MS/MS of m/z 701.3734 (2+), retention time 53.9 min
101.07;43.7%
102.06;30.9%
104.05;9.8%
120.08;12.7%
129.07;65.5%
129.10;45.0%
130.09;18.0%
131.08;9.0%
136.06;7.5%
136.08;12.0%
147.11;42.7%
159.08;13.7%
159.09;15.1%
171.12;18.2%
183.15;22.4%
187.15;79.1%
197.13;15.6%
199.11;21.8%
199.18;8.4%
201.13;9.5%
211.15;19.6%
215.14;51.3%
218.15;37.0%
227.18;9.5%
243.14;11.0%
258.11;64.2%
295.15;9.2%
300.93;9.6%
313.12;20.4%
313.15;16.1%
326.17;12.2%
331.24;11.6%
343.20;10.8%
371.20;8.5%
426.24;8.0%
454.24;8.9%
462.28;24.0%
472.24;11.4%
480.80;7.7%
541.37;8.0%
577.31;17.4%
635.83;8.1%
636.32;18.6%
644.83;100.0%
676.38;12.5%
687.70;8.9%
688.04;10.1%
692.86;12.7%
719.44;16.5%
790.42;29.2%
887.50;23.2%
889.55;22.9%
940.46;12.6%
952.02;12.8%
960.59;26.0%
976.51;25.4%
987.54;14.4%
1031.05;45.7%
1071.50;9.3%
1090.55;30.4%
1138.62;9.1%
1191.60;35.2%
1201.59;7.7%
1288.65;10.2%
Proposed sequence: IPTNWNVDMLAK (prob. 99%)
Mods: none
Precursor mass error: +14.3 ppm
Backbone bonds with an ion: 11 of 11
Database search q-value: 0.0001
Protein match: RNA methyltransferase (rlmBB, A0A1D2LU52)
Protein positions: 59-70
Species: Brochothrix thermosphacta
Precursor neutral mass: 1400.732 Da
Stretches of unproven order: none
Peak labels:
  644.83 y11++
  129.10 y1-H2O
  147.11 y1
  218.15 y2
  1191.60 y10
  1090.55 y9
  790.42 y7
  976.51 y8
  462.28 y4
  183.15 a2
  211.15 b2
  636.32 y11-NH3++
  130.09 y1-NH3
  577.31 y5
  313.15 internal-PTN
  159.09 imm(W)
  692.86 p-NH3++
  940.46 b8
  676.38 y6
  331.24 y3
  1288.65 y11
  104.05 imm(M)
  201.13 y2-NH3
  1071.50 b9
  295.15 internal-PTN-H2O
  635.83 y11-H2O++
  426.24 b4

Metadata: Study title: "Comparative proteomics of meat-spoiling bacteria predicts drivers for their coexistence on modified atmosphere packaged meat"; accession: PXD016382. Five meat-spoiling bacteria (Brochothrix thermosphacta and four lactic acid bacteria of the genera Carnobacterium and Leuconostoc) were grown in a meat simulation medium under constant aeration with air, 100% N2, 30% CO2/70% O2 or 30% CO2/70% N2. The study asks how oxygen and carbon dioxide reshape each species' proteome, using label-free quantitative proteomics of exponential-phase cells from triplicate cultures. Experimental condition: material: bacterial cells; medium: meat simulation medium; time: exponential growth phase. Digestion was done with trypsin. Mass spectrometer Q Exactive HF-X, fragmentation HCD.